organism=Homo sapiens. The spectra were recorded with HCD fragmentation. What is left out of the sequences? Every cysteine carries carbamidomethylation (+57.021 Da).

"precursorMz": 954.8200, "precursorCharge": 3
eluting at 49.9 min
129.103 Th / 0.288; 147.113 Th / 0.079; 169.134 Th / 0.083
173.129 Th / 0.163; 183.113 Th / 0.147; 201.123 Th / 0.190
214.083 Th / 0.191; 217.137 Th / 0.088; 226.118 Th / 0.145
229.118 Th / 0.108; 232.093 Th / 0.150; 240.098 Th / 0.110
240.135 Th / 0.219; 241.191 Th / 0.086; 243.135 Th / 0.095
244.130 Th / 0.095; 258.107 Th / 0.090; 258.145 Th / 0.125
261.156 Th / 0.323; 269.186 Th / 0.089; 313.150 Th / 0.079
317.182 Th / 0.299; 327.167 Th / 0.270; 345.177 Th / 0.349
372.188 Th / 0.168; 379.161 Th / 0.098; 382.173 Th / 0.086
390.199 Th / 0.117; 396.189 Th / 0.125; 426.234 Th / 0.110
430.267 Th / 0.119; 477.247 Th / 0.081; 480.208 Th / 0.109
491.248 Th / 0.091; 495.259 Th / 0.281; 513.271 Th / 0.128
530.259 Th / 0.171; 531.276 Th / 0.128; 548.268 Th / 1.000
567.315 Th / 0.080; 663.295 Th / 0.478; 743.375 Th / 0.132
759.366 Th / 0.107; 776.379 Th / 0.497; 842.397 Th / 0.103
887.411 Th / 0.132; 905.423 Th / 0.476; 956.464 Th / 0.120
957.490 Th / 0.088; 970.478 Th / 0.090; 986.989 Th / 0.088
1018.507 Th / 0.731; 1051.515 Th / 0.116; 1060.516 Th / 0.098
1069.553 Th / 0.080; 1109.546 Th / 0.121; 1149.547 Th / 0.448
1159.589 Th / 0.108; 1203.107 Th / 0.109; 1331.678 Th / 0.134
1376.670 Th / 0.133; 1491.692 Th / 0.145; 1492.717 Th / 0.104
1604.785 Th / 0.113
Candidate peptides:
- ISSGLSVVEQEKLDNLMLELDGTENK at M+1 (85%)
- other (15%)
Modified residues: none
Elemental formula: C121H205N31O46S
Monoisotopic mass: 2860.4376 Da
Matched intensity: 71%
Bond coverage: 16 of 25
Organism: Homo sapiens
Residues the ladder does not order: I1-S2, S3-G4, L5-V7, V8-K12, N15-L16
Peaks accounted for: 129.103 -> y(1)-H2O | 147.113 -> y(1) | 173.129 -> a(2) | 183.113 -> b(2)-H2O | 201.123 -> b(2) | 214.083 -> int SSG-H2O | 229.118 -> int VE | 232.093 -> int SSG | 240.098 -> int EQ-H2O | 240.135 -> int EK-H2O | 243.135 -> int LE | 244.130 -> y(2)-NH3 | 258.107 -> int EQ | 258.145 -> int EK | 261.156 -> y(2) | 317.182 -> a(4) | 327.167 -> b(4)-H2O | 345.177 -> b(4) | 372.188 -> y(3)-H2O | 390.199 -> y(3) | 491.248 -> y(4) | 530.259 -> y(5)-H2O | 548.268 -> y(5) | 663.295 -> y(6) | 776.379 -> y(7) | 887.411 -> y(8)-H2O | 905.423 -> y(8) | 986.989 -> y(17)-NH3 2+ | 1018.507 -> y(9) | 1109.546 -> y(19) 2+ | 1149.547 -> y(10) | 1376.670 -> y(12) | 1491.692 -> y(13) | 1604.785 -> y(14)